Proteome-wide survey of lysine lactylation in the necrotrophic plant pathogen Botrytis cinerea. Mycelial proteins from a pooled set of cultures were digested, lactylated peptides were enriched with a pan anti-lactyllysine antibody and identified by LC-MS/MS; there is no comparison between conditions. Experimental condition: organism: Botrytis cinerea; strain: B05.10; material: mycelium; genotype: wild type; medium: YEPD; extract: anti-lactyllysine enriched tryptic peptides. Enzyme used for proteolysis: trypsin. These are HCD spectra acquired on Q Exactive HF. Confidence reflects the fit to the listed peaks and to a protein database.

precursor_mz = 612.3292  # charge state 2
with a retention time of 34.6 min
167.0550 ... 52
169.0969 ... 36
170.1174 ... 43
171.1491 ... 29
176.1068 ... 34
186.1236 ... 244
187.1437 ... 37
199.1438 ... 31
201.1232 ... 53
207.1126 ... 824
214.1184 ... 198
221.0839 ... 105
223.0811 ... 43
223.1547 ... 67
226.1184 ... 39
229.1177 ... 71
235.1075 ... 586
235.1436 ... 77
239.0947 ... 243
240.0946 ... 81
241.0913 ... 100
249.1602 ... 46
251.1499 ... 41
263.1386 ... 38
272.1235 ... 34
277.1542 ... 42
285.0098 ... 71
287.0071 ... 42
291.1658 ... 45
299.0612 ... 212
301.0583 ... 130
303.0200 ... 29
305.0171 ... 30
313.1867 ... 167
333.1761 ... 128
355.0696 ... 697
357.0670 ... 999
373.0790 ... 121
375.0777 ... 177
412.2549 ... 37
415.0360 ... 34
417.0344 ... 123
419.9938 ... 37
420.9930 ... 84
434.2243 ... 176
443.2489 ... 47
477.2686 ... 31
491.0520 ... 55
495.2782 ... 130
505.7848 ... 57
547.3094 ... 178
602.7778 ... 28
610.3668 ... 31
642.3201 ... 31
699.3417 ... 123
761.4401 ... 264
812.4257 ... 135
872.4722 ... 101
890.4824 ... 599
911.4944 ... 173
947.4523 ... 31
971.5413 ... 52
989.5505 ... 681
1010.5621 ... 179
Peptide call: AYVEK[+86.0368]LTGEK
Match probability: 90%
Competing matches: n/a
Modified residues: hydroxyisobutyrylation on K5; Elemental formula: C55H90N12O19; Theoretical neutral mass: 1222.6445 Da; Precursor error: -0.5 ppm; Explained intensity: 40%; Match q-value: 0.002
Fragment ions:
mz,ion
207.1126,a2
235.1075,b2
333.1761,y3
434.2243,y4
443.2489,internal VEK[+86.0368]
495.2782,y8++
547.3094,y5
761.4401,y6
872.4722,y7-H2O
890.4824,y7
971.5413,y8-H2O
989.5505,y8